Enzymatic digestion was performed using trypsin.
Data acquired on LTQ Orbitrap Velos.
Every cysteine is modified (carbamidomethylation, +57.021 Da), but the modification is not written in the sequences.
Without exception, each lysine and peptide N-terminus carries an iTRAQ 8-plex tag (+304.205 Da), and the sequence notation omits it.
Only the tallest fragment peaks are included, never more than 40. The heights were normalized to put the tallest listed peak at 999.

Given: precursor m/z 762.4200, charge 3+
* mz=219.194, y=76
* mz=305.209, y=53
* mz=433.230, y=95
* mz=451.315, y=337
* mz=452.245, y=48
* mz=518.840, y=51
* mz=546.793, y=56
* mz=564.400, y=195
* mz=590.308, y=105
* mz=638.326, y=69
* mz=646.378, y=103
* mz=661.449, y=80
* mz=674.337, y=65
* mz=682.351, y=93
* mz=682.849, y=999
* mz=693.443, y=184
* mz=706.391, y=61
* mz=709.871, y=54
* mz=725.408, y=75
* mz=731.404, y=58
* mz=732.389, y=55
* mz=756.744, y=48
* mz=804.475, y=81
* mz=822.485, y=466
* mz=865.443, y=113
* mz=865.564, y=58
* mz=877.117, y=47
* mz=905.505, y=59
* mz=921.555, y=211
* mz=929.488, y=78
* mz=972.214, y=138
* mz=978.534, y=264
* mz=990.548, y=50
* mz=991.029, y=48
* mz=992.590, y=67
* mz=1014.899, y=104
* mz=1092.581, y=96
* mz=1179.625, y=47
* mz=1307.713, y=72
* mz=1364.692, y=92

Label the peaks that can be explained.
451.315 (y(1) +K), 564.400 (y(2) +L), 693.443 (y(3) +E), 822.485 (y(4) +E), 921.555 (y(5) +V), 992.590 (y(6) +A), 1307.713 (y(9) +NSN), 452.245 (b(1) +M[Oxidation]), 638.326 (b(2) +W), 865.443 (b(4) +NL), 978.534 (b(5) +I), 1092.581 (b(6) +N), 1364.692 (b(9) +SNA), 804.475 (y(4)-H2O), 756.744 (prec-NH3^3), 305.209 (tag ion)

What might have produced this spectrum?
M[Oxidation]WNLINSNAVEELK
Match probability: 99%

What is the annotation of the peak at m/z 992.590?
The ion at m/z 992.590 is y(6), corresponding to the last 6 residues (AVEELK), charge 1+.

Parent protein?
dolichyl-diphosphooligosaccharide--protein glycotransferase (PHATRDRAFT_55198, B7GE39), residues 821 to 834.

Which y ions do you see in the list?
y1, y2, y3, y4, y5, y6 and y9.